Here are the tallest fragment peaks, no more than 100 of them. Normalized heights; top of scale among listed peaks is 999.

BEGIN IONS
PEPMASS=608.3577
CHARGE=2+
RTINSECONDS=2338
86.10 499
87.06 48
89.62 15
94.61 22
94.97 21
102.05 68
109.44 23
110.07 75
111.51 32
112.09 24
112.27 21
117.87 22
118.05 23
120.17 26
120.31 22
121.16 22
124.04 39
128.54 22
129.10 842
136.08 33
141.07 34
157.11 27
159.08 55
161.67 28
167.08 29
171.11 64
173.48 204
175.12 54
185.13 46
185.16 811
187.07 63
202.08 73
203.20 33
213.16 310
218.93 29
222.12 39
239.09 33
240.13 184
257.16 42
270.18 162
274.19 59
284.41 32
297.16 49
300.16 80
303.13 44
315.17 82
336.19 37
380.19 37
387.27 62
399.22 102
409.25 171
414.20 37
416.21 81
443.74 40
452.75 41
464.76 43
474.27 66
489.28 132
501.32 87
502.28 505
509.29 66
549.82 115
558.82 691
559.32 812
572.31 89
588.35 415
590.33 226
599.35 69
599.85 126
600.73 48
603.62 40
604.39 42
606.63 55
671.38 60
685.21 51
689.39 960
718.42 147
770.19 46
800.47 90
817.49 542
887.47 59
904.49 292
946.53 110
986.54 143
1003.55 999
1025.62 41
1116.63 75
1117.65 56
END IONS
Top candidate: VLGEKTSNLRV 99%
PTMs: none
Formula: C52H94N16O17
Calculated monoisotopic mass: 1214.6983 Da
Precursor error: +2.1 ppm
Bonds covered: 10 of 10
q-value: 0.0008
Species: Homo sapiens
Order taken from the database: none
Identified fragments: L/I immonium = 86.10, N immonium = 87.06, E immonium = 102.05, R-17 immonium = 112.09, internal GE-28 = 159.08, internal LG = 171.11, a2 = 185.16, internal GE = 187.07, internal SN = 202.08, b2 = 213.16, y2-17 = 257.16, b3 = 270.18, y2 = 274.19, internal GEK-18 = 297.16, internal LGE = 300.16, internal TSN = 303.13, internal GEK = 315.17, y6-18^2+ = 336.19, y3 = 387.27, b4 = 399.22, y7^2+ = 409.25, internal GEKT = 416.21, y8-18^2+ = 464.76, y4 = 501.32, y9^2+ = 502.28, b10^2+ = 549.82, y10^2+ = 558.82, y10^2+ M+1 = 559.32, y5 = 588.35, precursor-18^2+ = 599.35, y6-18 = 671.38, y6 = 689.39, y7-17 = 800.47, y7 = 817.49, y8 = 946.53, y9 = 1003.55, y10 = 1116.63

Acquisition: Species: Homo sapiens. The sample: run type: fraction series; strain: SK-N-MC expressing HLA-A*02:01; material: cells; health: Ewing sarcoma; treatment: interferon gamma; dose: 100 IU/mL; time: 24 h; extract: HLA class I peptides (bb7.2 immunoprecipitation); fraction: 6. Which protease was used? None; the peptides were measured undigested. Setup: Orbitrap Fusion, HCD.